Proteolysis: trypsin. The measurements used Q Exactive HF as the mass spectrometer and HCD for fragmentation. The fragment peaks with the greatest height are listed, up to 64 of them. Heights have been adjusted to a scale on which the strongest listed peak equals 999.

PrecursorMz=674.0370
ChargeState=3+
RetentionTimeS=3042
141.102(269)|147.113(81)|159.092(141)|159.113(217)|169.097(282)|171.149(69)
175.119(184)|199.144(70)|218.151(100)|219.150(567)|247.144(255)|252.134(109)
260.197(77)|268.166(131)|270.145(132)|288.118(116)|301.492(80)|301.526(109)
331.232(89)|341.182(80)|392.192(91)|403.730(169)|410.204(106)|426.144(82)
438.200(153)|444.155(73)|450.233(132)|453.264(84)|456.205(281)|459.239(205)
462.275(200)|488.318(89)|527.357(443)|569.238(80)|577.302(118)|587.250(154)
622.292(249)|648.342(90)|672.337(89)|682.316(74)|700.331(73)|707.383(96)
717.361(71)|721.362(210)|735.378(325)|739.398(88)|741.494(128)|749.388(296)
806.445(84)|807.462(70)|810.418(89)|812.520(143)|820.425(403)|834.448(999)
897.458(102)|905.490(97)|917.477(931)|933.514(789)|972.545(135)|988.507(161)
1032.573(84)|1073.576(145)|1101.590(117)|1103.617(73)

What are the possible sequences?
IGQHADLVVVAPATADMLAK - 0.99

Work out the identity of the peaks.
int AP-CO 141.102; y1 147.113; int AP 169.097; int VV-CO 171.149; int VV 199.144; y2 218.151; int PAT-H2O 252.134; int VAP 268.166; int PAT 270.145; int TAD 288.118; y3 331.232; int APAT 341.182; y9-H2O²⁺ 450.233; int PATAD 456.205; y9²⁺ 459.239; y4 462.275; y5 577.302; int PATADM 587.250; b6 622.292; y6 648.342; a7 707.383; b7-H2O 717.361; b7 735.378; y7 749.388; y8 820.425; b8 834.448; y9 917.477; b9 933.514; y10 988.507; b10 1032.573; b11 1103.617